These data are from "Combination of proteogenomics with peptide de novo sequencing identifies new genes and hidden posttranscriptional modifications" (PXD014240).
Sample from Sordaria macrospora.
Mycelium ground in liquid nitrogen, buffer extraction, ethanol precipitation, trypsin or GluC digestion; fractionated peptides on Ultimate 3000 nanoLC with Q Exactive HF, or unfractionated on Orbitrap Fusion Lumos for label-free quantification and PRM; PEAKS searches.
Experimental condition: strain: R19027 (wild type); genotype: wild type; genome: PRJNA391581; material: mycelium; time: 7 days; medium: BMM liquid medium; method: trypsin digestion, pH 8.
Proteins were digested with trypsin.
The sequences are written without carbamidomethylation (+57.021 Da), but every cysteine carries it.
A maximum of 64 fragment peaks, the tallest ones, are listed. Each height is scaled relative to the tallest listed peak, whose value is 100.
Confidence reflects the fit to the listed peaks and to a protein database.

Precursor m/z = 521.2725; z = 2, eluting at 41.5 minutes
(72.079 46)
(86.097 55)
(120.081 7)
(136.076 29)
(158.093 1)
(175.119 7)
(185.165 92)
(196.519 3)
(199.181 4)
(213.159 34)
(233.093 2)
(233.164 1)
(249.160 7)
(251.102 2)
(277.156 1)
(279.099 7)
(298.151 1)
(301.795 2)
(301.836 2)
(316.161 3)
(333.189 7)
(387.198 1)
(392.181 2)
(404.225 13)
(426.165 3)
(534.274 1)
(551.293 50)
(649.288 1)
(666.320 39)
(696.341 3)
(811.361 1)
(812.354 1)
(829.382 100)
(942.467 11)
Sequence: VLYDFAGTR
Reliability: confident
Modified residues: none | Molecular formula: C48H72N12O14 | Theoretical neutral mass: 1040.5291 Da | Intensity explained: 96% | Cleavages seen: 7 of 8 | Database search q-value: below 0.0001 | Source protein: Myosin-1 (SMACR_05008, A0A8S8ZZM2) | Residues whose order the peaks leave open: G7-T8
Fragment assignments: y1 = 175.119, y3 = 333.189, y4 = 404.225, y5 = 551.293, y6 = 666.320, y7 = 829.382, y8 = 942.467, b2 = 213.159, y1-NH3 = 158.093, y3-NH3 = 316.161, y4-NH3 = 387.198, y6-NH3 = 649.288, y7-NH3 = 812.354, a2 = 185.165, internal LY-CO = 249.160, internal YD-CO = 251.102, internal LY = 277.156, internal YD = 279.099, internal LYD = 392.181, internal YDF = 426.165, imm V = 72.079, imm L/I = 86.097, imm F = 120.081, imm Y = 136.076